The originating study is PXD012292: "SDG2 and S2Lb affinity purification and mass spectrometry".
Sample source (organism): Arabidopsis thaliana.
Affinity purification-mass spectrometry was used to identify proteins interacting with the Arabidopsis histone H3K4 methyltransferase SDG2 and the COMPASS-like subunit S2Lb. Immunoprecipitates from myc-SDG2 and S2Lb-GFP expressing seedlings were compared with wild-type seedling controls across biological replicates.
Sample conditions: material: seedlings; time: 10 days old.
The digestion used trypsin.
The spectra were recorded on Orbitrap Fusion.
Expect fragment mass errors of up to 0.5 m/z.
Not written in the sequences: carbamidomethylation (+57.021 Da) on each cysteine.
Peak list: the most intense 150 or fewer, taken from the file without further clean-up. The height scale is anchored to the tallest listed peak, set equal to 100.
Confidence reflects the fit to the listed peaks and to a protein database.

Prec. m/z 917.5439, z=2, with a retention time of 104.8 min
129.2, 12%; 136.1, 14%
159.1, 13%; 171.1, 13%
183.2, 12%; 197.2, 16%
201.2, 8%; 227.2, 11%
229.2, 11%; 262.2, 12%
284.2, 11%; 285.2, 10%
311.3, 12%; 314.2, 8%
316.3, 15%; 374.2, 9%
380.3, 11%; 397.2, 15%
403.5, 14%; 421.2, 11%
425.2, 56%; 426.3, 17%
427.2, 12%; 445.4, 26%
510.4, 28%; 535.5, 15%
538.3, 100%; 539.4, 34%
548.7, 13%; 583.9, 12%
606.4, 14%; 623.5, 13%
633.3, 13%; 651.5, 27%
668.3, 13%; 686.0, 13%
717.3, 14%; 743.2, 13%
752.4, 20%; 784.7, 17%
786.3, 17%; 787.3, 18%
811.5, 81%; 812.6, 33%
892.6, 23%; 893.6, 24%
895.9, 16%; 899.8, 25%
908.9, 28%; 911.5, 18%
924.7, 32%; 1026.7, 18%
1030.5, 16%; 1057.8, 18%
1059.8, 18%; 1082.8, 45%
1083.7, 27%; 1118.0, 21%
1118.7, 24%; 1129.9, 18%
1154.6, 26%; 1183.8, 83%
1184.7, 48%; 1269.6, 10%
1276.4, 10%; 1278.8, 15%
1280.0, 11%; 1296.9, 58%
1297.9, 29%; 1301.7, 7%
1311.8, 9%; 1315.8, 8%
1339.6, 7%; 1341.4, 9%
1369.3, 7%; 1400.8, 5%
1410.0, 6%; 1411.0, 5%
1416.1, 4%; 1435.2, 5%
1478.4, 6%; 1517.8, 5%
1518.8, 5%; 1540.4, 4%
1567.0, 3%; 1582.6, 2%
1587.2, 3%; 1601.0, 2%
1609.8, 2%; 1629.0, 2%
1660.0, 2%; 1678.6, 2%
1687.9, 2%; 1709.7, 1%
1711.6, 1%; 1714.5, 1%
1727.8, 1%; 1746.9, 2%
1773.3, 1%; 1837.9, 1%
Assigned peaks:
- y3, 374.2
- y4, 445.4
- y8, 811.5
- y9, 924.7
- y11, 1082.8
- y12, 1183.8
- y13, 1296.9
- y14, 1410.0
- b2, 197.2
- b3, 311.3
- b4, 425.2
- b5, 538.3
- b6, 651.5
- b7, 752.4
- y1-H2O, 129.2
- b6-H2O, 633.3
- b9-H2O, 892.6
- b9-NH3, 893.6
- a4, 397.2
- a5, 510.4
- a6, 623.5
- a17, 1660.0
- precursor-H2O 2+, 908.9
- b4 isotope, 426.3
- b5 isotope, 539.4
- y8 isotope, 812.6
- y11 isotope, 1083.7
- y12 isotope, 1184.7
- y13 isotope, 1297.9
- y14 isotope, 1411.0
Best match: [Delta:H(2)C(2)]-LGNNLLTGTIPLGVANLK
Match confidence: strong, 90%
Also possible: none
Theoretical neutral mass: 1833.0724 Da; Precursor error: +0.5 ppm; Matched intensity: 56%; Backbone bonds with an ion: 10 of 17; Measured neutral mass: 1833.073 Da; Residues whose order the peaks leave open: L1-G2, G8-T9, P11-V14, N16-K18